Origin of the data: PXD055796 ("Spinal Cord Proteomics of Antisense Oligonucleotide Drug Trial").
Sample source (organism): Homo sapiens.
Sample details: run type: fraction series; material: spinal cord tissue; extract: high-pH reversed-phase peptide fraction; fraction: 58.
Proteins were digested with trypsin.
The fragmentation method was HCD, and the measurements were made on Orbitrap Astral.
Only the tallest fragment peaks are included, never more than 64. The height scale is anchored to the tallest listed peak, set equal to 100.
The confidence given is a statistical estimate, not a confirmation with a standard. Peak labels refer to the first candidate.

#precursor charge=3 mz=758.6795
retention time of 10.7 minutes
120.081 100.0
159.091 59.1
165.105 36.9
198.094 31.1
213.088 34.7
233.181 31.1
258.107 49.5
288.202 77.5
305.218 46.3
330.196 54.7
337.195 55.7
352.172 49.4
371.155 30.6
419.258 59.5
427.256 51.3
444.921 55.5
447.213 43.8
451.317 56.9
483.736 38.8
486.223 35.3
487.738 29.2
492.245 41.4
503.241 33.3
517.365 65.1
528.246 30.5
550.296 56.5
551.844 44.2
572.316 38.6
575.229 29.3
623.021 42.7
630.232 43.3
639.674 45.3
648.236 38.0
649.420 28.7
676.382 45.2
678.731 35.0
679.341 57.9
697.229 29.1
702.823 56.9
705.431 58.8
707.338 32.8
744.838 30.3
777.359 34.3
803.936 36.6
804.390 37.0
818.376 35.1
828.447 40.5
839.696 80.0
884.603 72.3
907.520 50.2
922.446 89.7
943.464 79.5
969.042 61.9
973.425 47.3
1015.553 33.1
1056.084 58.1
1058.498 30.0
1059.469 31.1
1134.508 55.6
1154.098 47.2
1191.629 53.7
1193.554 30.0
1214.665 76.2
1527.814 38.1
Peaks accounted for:
288.20 → y2
419.26 → b1
550.30 → b2
679.34 → b3
922.45 → b5
1059.47 → y9-H2O
120.08 → immonium F
159.09 → immonium W
Call: [+304.2071]-NMEWGAFGDNGC[+57.0215]LDDIR, 40%; alternatively none of these, 60%
Neutral mass: 2273.017 Da